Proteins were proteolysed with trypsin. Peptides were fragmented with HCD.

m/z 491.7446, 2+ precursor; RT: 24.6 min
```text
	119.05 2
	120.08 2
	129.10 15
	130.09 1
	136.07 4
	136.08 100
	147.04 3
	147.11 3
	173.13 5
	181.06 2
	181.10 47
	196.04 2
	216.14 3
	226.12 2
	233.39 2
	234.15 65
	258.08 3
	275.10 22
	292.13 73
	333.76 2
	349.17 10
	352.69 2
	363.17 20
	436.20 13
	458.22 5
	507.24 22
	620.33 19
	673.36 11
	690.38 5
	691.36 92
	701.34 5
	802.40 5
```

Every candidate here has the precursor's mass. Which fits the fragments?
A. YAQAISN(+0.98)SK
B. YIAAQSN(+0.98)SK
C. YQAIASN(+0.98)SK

C
Matched ions (b and y): 6 for A, 4 for B and 9 for C.

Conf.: secure
Peak identities:
* 129.10 = y1-18
* 130.09 = y1-17
* 136.08 = imm Y
* 147.11 = y1
* 216.14 = y2-18
* 234.15 = y2
* 275.10 = b2-17
* 292.13 = b2
* 349.17 = y3
* 363.17 = b3
* 436.20 = y4
* 507.24 = y5
* 620.33 = y6
* 673.36 = y7-18
* 691.36 = y7
* 802.40 = y8-17